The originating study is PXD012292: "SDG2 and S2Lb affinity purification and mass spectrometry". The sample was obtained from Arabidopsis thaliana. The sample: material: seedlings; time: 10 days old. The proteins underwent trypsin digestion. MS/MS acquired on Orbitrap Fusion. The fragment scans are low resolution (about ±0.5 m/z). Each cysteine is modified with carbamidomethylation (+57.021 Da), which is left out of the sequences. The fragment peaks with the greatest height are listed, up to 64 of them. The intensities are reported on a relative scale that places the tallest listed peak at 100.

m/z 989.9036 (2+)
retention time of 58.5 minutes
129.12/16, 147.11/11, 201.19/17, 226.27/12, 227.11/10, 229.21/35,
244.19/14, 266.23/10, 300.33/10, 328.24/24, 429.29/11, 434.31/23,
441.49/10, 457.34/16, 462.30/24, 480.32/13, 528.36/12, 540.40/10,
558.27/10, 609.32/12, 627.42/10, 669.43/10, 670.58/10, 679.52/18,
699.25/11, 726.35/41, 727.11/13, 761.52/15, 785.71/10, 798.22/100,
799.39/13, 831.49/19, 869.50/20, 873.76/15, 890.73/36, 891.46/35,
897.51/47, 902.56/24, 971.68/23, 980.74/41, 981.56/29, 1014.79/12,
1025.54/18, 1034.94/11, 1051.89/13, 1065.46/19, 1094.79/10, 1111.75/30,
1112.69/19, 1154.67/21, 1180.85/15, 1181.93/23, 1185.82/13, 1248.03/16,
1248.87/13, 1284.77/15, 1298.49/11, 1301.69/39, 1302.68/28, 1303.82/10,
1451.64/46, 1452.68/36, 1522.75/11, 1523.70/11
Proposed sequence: DLVEAPCEYASYCGGCK (firm)
Modified residues: only the fixed ones; Intensity explained: 31%; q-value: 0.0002; Observed mass: 1977.793 Da
Fragment annotation:
y1-18: 129.12
y1: 147.11
a2: 201.19
b2: 229.21
a3: 300.33
b3: 328.24
a4: 429.29
b4: 457.34
b5: 528.36
y6-18 or y12^2+: 726.35
y7: 831.49
y8: 902.56
parent-18^2+: 980.74
y9: 1065.46
y12: 1451.64
y12 13C: 1452.68
y13: 1522.75
y13 13C: 1523.70